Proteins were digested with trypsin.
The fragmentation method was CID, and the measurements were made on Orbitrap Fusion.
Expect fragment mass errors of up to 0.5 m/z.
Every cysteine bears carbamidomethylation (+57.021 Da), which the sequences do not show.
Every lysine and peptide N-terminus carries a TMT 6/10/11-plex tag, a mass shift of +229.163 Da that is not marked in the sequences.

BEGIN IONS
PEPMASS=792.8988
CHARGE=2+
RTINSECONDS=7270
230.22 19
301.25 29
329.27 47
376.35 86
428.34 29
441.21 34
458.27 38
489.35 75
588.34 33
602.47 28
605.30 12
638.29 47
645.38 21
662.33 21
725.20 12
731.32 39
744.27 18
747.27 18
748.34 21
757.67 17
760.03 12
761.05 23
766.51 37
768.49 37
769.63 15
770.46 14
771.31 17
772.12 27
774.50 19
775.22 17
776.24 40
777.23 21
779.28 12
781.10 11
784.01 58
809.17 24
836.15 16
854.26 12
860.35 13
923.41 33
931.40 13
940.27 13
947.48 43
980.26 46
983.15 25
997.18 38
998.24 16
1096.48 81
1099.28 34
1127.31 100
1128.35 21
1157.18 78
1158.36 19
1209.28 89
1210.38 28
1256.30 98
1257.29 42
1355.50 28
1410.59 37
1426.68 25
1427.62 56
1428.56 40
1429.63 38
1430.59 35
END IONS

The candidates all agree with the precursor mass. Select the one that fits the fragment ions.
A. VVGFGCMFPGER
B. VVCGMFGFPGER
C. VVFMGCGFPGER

B
Matched b and y ions by option: 9 for A, 17 for B and 11 for C.

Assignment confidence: 0.99
Peak assignments: [(1127.31, "b_8"), (1256.30, "y_11"), (1157.18, "y_10"), (784.01, "precursor-H2O++"), (329.27, "b_1"), (980.26, "b_7"), (1257.29, "y_11 M+1"), (776.24, "b_5"), (997.18, "y_9"), (458.27, "y_4"), (1410.59, "b_11"), (923.41, "b_6"), (588.34, "b_3"), (428.34, "b_2"), (809.17, "y_7"), (645.38, "b_4"), (662.33, "y_6"), (748.34, "a_5"), (777.23, "b_5 M+1"), (1128.35, "b_8 M+1"), (1158.36, "y_10 M+1"), (998.24, "y_9 M+1"), (940.27, "y_8"), (605.30, "y_5")]